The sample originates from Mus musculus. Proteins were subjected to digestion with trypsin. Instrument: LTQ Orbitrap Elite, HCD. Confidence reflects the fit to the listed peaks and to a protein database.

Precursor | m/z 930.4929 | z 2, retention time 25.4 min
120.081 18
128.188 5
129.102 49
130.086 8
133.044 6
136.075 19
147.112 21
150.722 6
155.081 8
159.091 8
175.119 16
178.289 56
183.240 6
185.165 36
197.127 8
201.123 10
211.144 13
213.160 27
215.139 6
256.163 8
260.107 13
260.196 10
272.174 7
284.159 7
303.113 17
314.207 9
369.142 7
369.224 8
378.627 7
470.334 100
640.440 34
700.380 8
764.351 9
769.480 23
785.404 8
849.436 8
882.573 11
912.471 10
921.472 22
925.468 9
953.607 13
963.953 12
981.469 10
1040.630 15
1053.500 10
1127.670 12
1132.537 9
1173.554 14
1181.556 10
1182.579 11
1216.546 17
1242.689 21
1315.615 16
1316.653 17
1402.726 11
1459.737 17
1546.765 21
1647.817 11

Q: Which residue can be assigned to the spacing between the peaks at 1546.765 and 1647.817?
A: The observed gap, 101.052, agrees with the residue mass of threonine (T), 101.048.

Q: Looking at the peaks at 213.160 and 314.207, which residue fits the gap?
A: Taking the difference yields 101.047, in agreement with threonine (T), residue mass 101.048.

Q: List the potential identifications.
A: VLTSGC(cam)DSSALEGLPLIK, probability 0.99

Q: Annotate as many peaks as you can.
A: y4 (470.33) | y1-H2O (129.10) | a2 (185.17) | y6 (640.44) | b2 (213.16) | y7 (769.48) | parent-H2O^2 (921.47) | y12 (1242.69) | y1 (147.11) | y15 (1546.77) | y14 (1459.74) | y10 (1040.63) | int LP (211.14) | y9 (953.61) | y11 (1127.67) | y16 (1647.82) | y8 (882.57) | y13 (1402.73) | y2 (260.20) | b3 (314.21) | y1-NH3 (130.09) | int LT-H2O (197.13) | int LT (215.14) | imm(C(cam)) (133.04)

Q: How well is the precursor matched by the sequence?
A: The expected m/z is 930.4928, making the error +0.1 ppm.

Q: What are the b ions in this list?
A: b2 and b3.